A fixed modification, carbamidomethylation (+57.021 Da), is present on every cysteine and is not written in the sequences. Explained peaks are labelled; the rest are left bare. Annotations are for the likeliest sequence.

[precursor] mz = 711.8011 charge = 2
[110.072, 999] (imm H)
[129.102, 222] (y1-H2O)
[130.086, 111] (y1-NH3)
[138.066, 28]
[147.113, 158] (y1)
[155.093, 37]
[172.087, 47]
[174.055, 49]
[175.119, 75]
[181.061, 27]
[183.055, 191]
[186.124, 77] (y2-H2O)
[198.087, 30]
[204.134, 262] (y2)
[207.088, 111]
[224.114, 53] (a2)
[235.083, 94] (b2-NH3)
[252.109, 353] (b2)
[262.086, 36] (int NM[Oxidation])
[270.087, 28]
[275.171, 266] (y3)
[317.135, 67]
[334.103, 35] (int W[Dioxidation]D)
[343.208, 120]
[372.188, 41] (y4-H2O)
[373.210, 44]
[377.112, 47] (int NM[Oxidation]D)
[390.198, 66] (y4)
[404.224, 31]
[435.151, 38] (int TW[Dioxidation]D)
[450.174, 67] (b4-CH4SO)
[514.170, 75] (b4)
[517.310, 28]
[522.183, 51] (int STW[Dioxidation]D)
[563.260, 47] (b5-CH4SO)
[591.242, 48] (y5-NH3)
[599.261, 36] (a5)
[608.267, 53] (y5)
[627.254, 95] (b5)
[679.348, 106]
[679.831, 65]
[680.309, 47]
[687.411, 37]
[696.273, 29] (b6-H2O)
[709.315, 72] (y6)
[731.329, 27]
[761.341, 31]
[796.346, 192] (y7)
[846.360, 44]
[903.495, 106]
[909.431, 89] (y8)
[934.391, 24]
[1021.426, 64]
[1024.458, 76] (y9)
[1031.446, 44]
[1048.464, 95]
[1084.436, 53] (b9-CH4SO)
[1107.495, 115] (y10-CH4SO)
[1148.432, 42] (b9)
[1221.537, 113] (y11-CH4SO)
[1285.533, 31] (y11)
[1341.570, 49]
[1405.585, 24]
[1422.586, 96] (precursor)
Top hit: HNM[Oxidation]DISTW[Dioxidation]DAGK, 0.90
Calculated monoisotopic mass: 1421.5881 Da | Precursor error: -0.3 ppm | Stretches of unproven order: none

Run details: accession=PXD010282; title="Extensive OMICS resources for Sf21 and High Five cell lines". The study covers Spodoptera frugiperda and Trichoplusia ni. The sample: strain: Sf21; material: cells; extract: tryptic peptides, high pH reversed-phase prefractionated; method: MaxQuant Andromeda peak list, HCD FTMS. The enzyme used for digestion was trypsin. The peak lists were processed by MaxQuant, which moves fragments of known charge to their 1+ m/z.